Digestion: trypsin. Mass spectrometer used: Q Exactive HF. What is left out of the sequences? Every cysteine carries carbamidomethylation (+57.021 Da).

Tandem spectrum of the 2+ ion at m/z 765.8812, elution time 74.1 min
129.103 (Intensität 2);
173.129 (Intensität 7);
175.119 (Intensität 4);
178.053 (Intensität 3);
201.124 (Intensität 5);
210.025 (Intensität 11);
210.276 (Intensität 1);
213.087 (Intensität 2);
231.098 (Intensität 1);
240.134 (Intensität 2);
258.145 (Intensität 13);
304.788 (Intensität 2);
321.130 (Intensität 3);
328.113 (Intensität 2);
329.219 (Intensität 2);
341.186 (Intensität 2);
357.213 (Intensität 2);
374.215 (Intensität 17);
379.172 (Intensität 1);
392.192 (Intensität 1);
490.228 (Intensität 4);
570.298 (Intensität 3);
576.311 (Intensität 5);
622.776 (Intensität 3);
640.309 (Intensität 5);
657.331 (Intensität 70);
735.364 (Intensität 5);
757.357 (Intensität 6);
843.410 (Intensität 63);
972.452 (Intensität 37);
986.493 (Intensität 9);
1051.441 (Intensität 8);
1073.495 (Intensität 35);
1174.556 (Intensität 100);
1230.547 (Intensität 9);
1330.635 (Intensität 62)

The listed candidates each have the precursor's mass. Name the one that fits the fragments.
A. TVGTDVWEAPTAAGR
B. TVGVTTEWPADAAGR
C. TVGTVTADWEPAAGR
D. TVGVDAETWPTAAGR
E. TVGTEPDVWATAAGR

B.

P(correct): 99%
Matched peaks: y1 175.119 | y4 374.215 | y7 657.331 | y8 843.410 | y9 972.452 | y10 1073.495 | y11 1174.556 | y13 1330.635 | b2 201.124 | b3 258.145 | b4 357.213 | y7-NH3 640.309 | b3-H2O 240.134 | a2 173.129 | a4 329.219 | internal-TE-H2O 213.087 | internal-TE 231.098